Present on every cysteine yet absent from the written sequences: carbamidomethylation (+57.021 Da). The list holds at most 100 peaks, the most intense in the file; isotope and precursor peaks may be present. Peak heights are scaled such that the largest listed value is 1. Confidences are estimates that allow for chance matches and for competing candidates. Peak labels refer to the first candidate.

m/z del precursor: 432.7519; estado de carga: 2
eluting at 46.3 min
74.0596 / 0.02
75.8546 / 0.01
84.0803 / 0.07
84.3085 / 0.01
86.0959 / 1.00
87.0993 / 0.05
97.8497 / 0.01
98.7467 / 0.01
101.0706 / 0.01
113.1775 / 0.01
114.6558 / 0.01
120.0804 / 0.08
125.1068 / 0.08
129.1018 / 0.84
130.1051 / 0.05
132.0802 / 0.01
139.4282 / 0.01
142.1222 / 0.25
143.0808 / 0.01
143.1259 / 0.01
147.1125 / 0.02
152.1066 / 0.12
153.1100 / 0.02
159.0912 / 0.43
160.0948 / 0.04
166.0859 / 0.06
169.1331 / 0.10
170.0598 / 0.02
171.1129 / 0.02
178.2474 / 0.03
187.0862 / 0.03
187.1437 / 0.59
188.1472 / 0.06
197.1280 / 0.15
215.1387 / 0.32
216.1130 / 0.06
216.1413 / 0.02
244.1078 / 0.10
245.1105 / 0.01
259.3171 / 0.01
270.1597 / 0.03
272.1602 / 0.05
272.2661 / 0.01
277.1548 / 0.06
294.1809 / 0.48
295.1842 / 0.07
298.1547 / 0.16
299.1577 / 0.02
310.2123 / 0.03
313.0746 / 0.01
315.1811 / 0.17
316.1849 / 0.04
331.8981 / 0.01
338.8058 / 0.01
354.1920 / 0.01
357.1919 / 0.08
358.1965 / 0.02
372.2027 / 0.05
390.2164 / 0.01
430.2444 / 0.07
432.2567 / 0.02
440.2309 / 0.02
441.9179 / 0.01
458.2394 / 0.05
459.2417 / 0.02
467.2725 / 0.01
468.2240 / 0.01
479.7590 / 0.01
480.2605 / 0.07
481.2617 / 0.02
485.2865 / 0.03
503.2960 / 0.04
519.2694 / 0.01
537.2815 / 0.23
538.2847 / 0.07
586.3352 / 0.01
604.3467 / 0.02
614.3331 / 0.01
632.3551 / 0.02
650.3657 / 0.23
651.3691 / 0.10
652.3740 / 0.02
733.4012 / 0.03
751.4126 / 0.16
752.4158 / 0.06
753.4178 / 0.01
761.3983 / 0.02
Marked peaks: imm T = 74.0596; imm K-NH3 = 84.0803; imm L/I = 86.0959; imm L/I isotope = 87.0993; imm F = 120.0804; imm W = 159.0912; imm W isotope = 160.0948; y1+ = 166.0859; LG internal = 171.1129; a2+ = 187.1437; a2+ isotope = 188.1472; b2-H2O+ = 197.1280; b2+ = 215.1387; GW-CO internal = 216.1130; b2+ isotope = 216.1413; GW internal = 244.1078; GW internal isotope = 245.1105; TLG internal = 272.1602; y2-NH3+ = 277.1548; y2+ = 294.1809; y2+ isotope = 295.1842; b3-H2O+ = 310.2123; WK internal = 315.1811; WK internal isotope = 316.1849; LGW internal = 357.1919; LGW internal isotope = 358.1965; GWK internal = 372.2027; TLGW internal = 458.2394; TLGW internal isotope = 459.2417; y3+ = 480.2605; y3+ isotope = 481.2617; LGWK internal = 485.2865; y4-H2O+ = 519.2694; y4+ = 537.2815; y4+ isotope = 538.2847; y5+ = 650.3657; y5+ isotope = 651.3691; y5+ 2nd isotope = 652.3740; y6-H2O+ = 733.4012; y6+ = 751.4126; y6+ isotope = 752.4158; y6+ 2nd isotope = 753.4178
Possible peptides:
1. LTLGWKF: 99%
Modifications: none
Calculated mass: 863.4905 Da
Precursor error: -1.5 ppm
Intensity explained: 70%
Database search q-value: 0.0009
Measured neutral mass: 863.489 Da

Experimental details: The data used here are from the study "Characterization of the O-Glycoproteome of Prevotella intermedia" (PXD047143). In terms of species, the sample is from Prevotella intermedia ATCC 25611 = DSM 20706. Digestion protease: trypsin. Data were collected on Orbitrap Fusion Lumos.